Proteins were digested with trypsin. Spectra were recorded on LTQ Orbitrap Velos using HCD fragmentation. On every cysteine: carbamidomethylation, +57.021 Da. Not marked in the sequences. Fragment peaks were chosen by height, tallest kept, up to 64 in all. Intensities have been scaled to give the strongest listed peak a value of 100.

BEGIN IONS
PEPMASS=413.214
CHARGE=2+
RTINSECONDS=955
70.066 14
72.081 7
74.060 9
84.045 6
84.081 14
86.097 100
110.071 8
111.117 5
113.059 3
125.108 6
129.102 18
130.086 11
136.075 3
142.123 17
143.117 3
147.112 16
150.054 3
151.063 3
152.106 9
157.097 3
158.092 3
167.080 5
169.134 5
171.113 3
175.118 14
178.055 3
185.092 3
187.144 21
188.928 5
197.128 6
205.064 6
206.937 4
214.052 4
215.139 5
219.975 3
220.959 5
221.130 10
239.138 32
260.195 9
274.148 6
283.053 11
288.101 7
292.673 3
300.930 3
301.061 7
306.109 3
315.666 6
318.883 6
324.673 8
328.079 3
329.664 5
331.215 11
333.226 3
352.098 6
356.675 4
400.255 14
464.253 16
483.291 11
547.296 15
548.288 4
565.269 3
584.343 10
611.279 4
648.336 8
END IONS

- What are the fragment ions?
  147.112 y1 +K, 260.195 y2 +L, 464.253 y4 +GM(+15.99), 611.279 y5 +M(+15.99), 356.675 y6 2+ +T, 215.139 b2 +LT, 129.102 y1-H2O, 130.086 y1-NH3, 400.255 y4-CH4SO, 648.336 y6-CH4SO, 324.673 y6-CH4SO 2+, 197.128 b2-H2O, 187.144 a2, 288.101 TM(+15.99)G-H2O internal, 306.109 TM(+15.99)G internal, 352.098 M(+15.99)GM(+15.99) internal, 74.060 T immonium, 84.081 K-NH3 immonium, 86.097 L/I immonium

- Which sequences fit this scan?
  1. LTM(+15.99)GM(+15.99)LK - 99%